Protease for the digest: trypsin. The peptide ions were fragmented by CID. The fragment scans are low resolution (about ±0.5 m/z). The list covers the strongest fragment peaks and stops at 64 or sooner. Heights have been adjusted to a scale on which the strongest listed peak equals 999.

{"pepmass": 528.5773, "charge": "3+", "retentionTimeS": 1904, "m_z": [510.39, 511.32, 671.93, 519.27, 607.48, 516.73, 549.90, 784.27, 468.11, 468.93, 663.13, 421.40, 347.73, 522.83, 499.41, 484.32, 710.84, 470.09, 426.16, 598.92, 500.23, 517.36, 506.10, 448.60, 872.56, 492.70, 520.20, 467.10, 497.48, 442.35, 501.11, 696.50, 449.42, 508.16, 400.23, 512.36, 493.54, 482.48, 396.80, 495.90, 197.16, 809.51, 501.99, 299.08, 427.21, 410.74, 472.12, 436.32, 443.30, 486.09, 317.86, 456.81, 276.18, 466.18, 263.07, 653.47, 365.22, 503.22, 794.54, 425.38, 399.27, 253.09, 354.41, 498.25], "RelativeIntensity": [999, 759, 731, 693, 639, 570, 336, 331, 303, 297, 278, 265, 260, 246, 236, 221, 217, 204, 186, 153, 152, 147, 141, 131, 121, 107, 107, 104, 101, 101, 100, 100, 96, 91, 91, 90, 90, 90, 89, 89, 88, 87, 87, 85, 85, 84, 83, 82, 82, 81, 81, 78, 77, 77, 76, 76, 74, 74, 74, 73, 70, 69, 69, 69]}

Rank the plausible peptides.
QIEDTTSDFDREK
Confidence in the match: 99%

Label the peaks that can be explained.
276.18: y2, 448.60: y7^2+ or y11^3+, 468.11: b4-H2O, 486.09: b4 or y12^3+, 499.41: y8^2+, 510.39: b9-H2O^2+, 519.27: b9^2+, 522.83: parent-H2O^3+, 549.90: y9^2+, 607.48: y10^2+, 671.93: y11^2+, 809.51: y6